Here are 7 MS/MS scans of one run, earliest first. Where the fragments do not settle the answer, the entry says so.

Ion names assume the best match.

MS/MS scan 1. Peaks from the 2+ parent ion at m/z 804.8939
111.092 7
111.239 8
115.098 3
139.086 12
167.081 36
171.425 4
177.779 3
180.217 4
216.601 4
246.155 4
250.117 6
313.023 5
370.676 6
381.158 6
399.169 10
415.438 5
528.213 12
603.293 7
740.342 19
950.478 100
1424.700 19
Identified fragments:
b2-H2O 167.081
y2 246.155
y7²⁺ 370.676
b4-H2O 399.169
b5-H2O 528.213
y6 603.293
y7 740.342
y9 950.478
y13 1424.700
ID: [+42.0106]-AATMEIPIHGNGEAR
Conf.: 90%
Monoisotopic mass: 1607.7726 Da
From protein: Arfaptin-2 (ARFIP2, P53365)
Protein's organism: Homo sapiens
Observed mass: 1607.773 Da

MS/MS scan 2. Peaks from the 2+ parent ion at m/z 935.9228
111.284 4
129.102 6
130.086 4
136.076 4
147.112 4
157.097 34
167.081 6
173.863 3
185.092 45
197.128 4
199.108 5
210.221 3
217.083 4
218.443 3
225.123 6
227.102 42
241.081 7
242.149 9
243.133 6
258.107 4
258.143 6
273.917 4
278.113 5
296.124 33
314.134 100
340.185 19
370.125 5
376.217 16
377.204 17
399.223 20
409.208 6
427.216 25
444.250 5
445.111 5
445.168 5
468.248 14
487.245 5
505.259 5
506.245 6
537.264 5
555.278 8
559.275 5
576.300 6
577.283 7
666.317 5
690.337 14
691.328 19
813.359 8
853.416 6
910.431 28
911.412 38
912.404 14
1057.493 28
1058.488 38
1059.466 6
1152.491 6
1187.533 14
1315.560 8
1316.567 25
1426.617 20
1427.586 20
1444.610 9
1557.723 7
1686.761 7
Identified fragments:
y1-H2O 129.102
y1-NH3 130.086
imm. Y 136.076
y1 147.112
a2 157.097
b2-H2O 167.081
b2 185.092
internal PE-CO 199.108
internal EL-H2O 225.123
internal PE 227.102
internal LQ 242.149
internal EL 243.133
internal QE 258.107
y2-NH3 258.143
b3-H2O 296.124
b3 314.134
internal PEL 340.185
y3 376.217
a4 399.223
b4-H2O 409.208
b4 427.216
internal PELQ 468.248
y4-H2O 487.245
y4 505.259
b5-H2O 537.264
b5 555.278
y5-NH3 559.275
y5 576.300
b6-H2O 666.317
y6 691.328
b7 813.359
y8 911.412
y9 1058.488
y10 1187.533
y11 1316.567
y12-H2O 1426.617
y12-NH3 1427.586
y12 1444.610
y13 1557.723
y14 1686.761
ID: SPELQEEFGYN[+0.9840]AETQK
Conf.: 80%
Could also be: SPELQEEFGYNAETQ[+0.9840]K (20%)
Too few site-determining ions to place the modification firmly.
From protein: Arfaptin-2 (ARFIP2, P53365)
Protein's organism: Homo sapiens
Observed mass: 1869.831 Da

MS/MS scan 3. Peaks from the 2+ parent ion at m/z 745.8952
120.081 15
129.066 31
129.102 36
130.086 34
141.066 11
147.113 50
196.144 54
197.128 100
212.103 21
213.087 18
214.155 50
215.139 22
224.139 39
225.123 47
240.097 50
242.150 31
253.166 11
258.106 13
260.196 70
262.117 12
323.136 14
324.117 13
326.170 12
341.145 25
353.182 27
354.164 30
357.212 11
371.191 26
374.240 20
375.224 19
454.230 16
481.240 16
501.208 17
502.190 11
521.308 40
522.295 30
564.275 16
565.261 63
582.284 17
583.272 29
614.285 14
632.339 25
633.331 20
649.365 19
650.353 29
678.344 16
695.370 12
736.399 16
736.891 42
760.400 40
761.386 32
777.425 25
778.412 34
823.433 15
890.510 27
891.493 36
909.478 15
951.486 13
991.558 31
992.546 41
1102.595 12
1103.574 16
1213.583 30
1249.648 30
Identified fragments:
imm. F 120.081
y1-H2O 129.102
y1-NH3 130.086
y1 147.113
internal TL-H2O 197.128
a2 214.155
internal TL 215.139
b2-H2O 224.139
b2-NH3 225.123
b2 242.150
y2 260.196
b3-H2O 353.182
b3-NH3 354.164
y3-H2O 357.212
b3 371.191
y3 375.224
b4-H2O 481.240
y4 522.295
b5-H2O 582.284
b5-NH3 583.272
y5-NH3 633.331
y5 650.353
b6-H2O 695.370
precursor-H2O²⁺ 736.891
y6-NH3 761.386
y6 778.412
b7-H2O 823.433
y7 891.493
b8-H2O 951.486
y8 992.546
y9-H2O 1102.595
y9-NH3 1103.574
b10-H2O 1213.583
y10 1249.648
ID: QLEQTLQQFN[+0.9840]IK
Conf.: 70%
Could also be: QLEQTLQQ[+0.9840]FNIK (20%); QLEQTLQ[+0.9840]QFNIK (5%)
Too few site-determining ions to place the modification firmly.
From protein: Arfaptin-2 (ARFIP2, P53365)
Protein's organism: Homo sapiens
Observed mass: 1489.776 Da

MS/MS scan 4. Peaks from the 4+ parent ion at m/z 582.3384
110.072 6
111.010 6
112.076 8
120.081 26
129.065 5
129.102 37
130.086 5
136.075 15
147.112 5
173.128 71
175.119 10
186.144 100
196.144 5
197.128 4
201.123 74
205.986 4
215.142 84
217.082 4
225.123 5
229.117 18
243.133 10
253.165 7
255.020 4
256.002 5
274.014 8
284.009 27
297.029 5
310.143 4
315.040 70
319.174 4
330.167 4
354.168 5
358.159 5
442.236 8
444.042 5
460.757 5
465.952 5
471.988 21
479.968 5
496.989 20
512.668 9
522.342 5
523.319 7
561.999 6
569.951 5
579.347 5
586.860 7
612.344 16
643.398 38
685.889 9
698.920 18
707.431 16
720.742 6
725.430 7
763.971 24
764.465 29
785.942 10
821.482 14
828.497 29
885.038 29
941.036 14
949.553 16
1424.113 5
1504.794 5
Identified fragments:
y1-H2O 129.102
y1-NH3 130.086
y1 147.112
a2 173.128
b2 201.123
internal DLE 358.159
y8²⁺ 522.342
y9²⁺ 586.860
y10²⁺ 643.398
y11-NH3²⁺ 698.920
y11²⁺ 707.431
y12²⁺ 763.971
y13²⁺ 828.497
y14²⁺ 885.038
y15-NH3²⁺ 941.036
y15²⁺ 949.553
ID: TVDLELELQIELLRETKRK
Conf.: 99%
Monoisotopic mass: 2325.3268 Da
From protein: Arfaptin-2 (ARFIP2, P53365)
Protein's organism: Homo sapiens
Observed mass: 2325.324 Da

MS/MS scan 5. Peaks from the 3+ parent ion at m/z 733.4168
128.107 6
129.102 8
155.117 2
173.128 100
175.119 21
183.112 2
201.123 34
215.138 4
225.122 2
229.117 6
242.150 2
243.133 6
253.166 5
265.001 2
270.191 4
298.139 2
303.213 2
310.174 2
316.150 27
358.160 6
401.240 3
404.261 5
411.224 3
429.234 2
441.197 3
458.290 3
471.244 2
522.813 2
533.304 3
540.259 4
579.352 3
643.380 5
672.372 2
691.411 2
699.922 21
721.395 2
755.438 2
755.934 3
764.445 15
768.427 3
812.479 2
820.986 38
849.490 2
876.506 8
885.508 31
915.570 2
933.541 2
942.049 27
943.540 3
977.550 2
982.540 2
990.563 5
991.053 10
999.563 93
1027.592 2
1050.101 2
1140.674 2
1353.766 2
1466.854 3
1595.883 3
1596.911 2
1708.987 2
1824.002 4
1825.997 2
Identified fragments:
a2 173.128
y1 175.119
b2-H2O 183.112
b2 201.123
internal LE-CO 215.138
internal LE-H2O 225.122
internal DL 229.117
internal LQ 242.150
internal LE 243.133
internal LR 270.191
b3-H2O 298.139
y2 303.213
b3 316.150
internal DLE 358.160
a4 401.240
y3 404.261
b4-H2O 411.224
b4 429.234
y7²⁺ 458.290
internal DLEL 471.244
y8²⁺ 522.813
y4 533.304
y9²⁺ 579.352
y10²⁺ 643.380
y5-NH3 672.372
y11-NH3²⁺ 691.411
y11²⁺ 699.922
y12-H2O²⁺ 755.438
y12-NH3²⁺ 755.934
y12²⁺ 764.445
y13-NH3²⁺ 812.479
y13²⁺ 820.986
y14-H2O²⁺ 876.506
y14²⁺ 885.508
y7 915.570
y15-NH3²⁺ 933.541
y15²⁺ 942.049
y16-H2O²⁺ 990.563
y16-NH3²⁺ 991.053
y16²⁺ 999.563
y8-NH3 1027.592
y9-NH3 1140.674
ID: TVDLELELQIELLRETKR
Conf.: 99%
Monoisotopic mass: 2197.2318 Da
From protein: Arfaptin-2 (ARFIP2, P53365)
Protein's organism: Homo sapiens
Observed mass: 2197.229 Da

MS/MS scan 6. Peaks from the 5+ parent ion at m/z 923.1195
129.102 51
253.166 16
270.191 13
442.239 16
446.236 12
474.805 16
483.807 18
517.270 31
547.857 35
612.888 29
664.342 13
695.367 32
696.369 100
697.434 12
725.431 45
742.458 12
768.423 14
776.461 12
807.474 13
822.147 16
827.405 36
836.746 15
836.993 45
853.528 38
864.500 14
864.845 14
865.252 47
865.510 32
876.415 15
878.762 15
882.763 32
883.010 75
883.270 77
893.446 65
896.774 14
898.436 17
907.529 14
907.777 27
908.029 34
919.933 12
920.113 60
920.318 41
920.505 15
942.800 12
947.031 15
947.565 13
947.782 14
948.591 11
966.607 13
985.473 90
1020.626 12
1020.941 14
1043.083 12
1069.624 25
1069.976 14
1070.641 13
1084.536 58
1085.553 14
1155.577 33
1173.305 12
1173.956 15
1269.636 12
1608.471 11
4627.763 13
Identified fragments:
y1-H2O 129.102
b2-NH3 253.166
b2 270.191
b4 442.239
y4 446.236
b9-H2O²⁺ 474.805
b9²⁺ 483.807
y5 517.270
b10²⁺ 547.857
b11-NH3²⁺ 612.888
y6 664.342
a7 697.434
b7 725.431
b13²⁺ 742.458
y7 827.405
b8 853.528
b22³⁺ 864.500
y8 898.436
b9-H2O 948.591
b9 966.607
y9 985.473
y10 1084.536
y11 1155.577
y30³⁺ 1173.305
y12 1269.636
ID: LRGDVAIKLKFLEENKIKVMHKQLLLFHNAVSAYFAGNQK
Conf.: 90%
Monoisotopic mass: 4610.5676 Da
From protein: Arfaptin-2 (ARFIP2, P53365)
Protein's organism: Homo sapiens
Observed mass: 4610.561 Da

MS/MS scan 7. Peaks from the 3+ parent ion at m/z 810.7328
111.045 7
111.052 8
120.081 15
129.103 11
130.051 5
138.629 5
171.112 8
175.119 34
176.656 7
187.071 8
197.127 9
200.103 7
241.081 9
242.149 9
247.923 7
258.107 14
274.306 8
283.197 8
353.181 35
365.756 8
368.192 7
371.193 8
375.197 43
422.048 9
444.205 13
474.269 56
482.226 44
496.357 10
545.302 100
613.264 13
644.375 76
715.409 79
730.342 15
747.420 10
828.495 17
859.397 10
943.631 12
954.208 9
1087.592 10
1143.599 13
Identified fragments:
internal AV 171.112
y1 175.119
internal GE 187.071
internal AQ 200.103
internal LQ 242.149
internal QE 258.107
b3-H2O 353.181
b3 371.193
y3 375.197
y4 474.269
b4-H2O 482.226
y5 545.302
b5-H2O 613.264
y6 644.375
y7 715.409
b6 730.342
y8 828.495
b7 859.397
y11 1143.599
ID: ELQEMVQ[+0.9840]AQAASGEELAVAVAER
Conf.: 45%
Could also be: ELQEMVQAQ[+0.9840]AASGEELAVAVAER (25%); ELQEMVQAQAASGEELAVAVAER selected as M+1 (25%)
From protein: Retinaldehyde-binding protein 1 (RLBP1, P12271)
Protein's organism: Homo sapiens
Observed mass: 2429.177 Da

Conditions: Derived from Homo sapiens. Proteolytic enzyme: trypsin. For these spectra the fragmentation method was HCD.